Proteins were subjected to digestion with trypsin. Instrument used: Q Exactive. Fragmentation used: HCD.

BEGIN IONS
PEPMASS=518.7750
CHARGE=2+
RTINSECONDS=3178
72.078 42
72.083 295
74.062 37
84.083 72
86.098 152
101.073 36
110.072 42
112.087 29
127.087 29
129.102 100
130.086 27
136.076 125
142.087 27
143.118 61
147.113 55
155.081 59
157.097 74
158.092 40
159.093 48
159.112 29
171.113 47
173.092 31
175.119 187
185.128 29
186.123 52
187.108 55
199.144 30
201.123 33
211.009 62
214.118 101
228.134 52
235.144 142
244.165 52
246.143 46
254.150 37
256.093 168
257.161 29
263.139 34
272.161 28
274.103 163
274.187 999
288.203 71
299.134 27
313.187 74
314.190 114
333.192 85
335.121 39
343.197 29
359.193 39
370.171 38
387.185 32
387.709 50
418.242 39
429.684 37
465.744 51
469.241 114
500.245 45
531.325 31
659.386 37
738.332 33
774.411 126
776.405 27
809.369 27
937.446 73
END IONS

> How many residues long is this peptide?
The peptide is 8 residues long.

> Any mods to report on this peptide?
No, none.

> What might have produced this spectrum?
- VYDQIKDR | high

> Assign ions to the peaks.
72.083 imm. V, 175.119 y(1), 86.098 imm. L/I, 235.144 a(2), 774.411 y(6), 136.076 imm. Y, 469.241 y(7)++, 84.083 imm. K-NH3, 387.709 y(6)++, 158.092 y(1)-NH3, 418.242 y(3), 659.386 y(5), 101.073 imm. Q, 263.139 b(2), 531.325 y(4), 257.161 y(4)-H2O++, 112.087 imm. R-NH3

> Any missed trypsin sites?
Yes, 1: after K6.

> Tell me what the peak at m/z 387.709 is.
m/z: 387.709 | Ion: y(6)++ | Description: the last 6 residues (DQIKDR), charge 2+

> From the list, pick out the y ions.
y1, y3, y4, y5, y6 and y7.